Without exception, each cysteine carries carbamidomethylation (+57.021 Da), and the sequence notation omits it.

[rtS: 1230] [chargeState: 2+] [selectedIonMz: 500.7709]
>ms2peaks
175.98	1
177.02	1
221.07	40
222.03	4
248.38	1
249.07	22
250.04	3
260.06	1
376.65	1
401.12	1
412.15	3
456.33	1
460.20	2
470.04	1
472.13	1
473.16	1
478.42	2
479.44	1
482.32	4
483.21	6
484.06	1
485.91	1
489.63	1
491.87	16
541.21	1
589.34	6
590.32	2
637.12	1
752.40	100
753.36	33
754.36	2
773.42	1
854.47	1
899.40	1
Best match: TFYETVLK
Estimated confidence: 99%
Chemical formula: C48H73N9O14; Bond coverage: 2 of 7; Neutral mass: 999.527 Da
Peak identities: {"589.34": "y5", "752.40": "y6", "249.07": "b2", "412.15": "b3", "221.07": "a2", "491.87": "precursor-H2O^2+", "590.32": "y5 13C", "753.36": "y6 13C"}

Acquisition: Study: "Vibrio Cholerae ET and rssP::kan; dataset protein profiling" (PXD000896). The material is from Vibrio cholerae. Experimental condition: strain: N16961 (El Tor O1); material: culture supernatant; genotype: wild type; medium: LB broth; fraction: gel segment 10. Proteins were subjected to digestion with trypsin. For these measurements the instrument was LTQ Orbitrap Velos. The fragment scans are low resolution (about ±0.5 m/z).